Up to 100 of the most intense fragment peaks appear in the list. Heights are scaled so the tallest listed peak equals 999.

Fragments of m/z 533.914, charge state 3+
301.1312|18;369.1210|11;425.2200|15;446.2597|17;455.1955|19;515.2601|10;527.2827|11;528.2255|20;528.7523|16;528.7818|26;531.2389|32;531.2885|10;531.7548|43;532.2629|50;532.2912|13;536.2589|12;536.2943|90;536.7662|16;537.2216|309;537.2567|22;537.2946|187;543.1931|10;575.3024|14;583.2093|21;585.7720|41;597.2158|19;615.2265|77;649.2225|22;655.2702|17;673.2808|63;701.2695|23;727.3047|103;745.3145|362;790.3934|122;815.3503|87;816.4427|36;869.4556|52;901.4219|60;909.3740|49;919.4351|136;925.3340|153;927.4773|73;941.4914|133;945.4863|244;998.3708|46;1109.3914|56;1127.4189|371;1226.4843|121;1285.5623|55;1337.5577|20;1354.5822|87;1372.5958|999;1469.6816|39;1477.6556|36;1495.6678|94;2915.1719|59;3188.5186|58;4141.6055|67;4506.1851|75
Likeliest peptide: NLSDNHESQEAEVK (secure, 99%)
Mods: none; Monoisotopic mass: 1598.7172 Da; Share of listed intensity explained: 33%; Backbone bonds with an ion: 9 of 13; Taxon: Clostridioides difficile; Residues whose order the peaks leave open: N1-L2, S8-Q9, A11-V13
Assigned peaks:
ion	m/z
y4	446.2597
y9++	528.7523
y5	575.3024
y10++	585.7720
b13++	727.3047
y7	790.3934
y8-H2O	901.4219
y8	919.4351
y11	1285.5623
y12-H2O	1354.5822
y12	1372.5958

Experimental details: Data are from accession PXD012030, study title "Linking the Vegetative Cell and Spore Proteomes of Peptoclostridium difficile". The sample under study is from Clostridioides difficile 630. The enzyme used for digestion was trypsin.